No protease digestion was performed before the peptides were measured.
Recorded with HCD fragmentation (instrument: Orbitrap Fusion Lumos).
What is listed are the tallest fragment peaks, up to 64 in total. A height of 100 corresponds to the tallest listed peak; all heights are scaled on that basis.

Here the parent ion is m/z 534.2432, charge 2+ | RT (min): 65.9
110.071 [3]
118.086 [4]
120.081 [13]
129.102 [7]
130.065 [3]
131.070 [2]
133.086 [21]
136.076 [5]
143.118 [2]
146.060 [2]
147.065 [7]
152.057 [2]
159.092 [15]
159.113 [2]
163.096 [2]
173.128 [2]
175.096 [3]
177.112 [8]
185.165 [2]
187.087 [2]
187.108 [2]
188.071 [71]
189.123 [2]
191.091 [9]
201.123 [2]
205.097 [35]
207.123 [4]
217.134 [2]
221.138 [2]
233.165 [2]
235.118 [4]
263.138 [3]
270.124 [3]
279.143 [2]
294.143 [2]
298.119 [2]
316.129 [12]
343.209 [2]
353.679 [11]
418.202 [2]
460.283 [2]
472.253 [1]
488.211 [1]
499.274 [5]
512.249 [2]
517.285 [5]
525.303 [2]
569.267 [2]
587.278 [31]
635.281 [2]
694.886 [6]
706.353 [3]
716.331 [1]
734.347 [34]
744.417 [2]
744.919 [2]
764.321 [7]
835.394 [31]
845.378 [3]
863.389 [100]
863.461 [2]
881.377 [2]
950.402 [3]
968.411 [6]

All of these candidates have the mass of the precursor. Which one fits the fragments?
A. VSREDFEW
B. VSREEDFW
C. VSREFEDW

Candidate A, VSREDFEW.

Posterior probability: 99%
Matched peaks:
m/z 863.39: b7
m/z 205.10: y1
m/z 734.35: b6
m/z 587.28: b5
m/z 835.39: a7
m/z 159.09: immonium W
m/z 120.08: immonium F
m/z 316.13: y2-H2O
m/z 968.41: y7
m/z 845.38: b7-H2O
m/z 706.35: a6
m/z 950.40: y7-H2O
m/z 187.11: b2
m/z 569.27: b5-H2O
m/z 294.14: b5++
m/z 881.38: y6
m/z 343.21: b3
m/z 187.09: y1-H2O
m/z 159.11: a2
m/z 488.21: internal SRED
m/z 472.25: b4
m/z 716.33: b6-H2O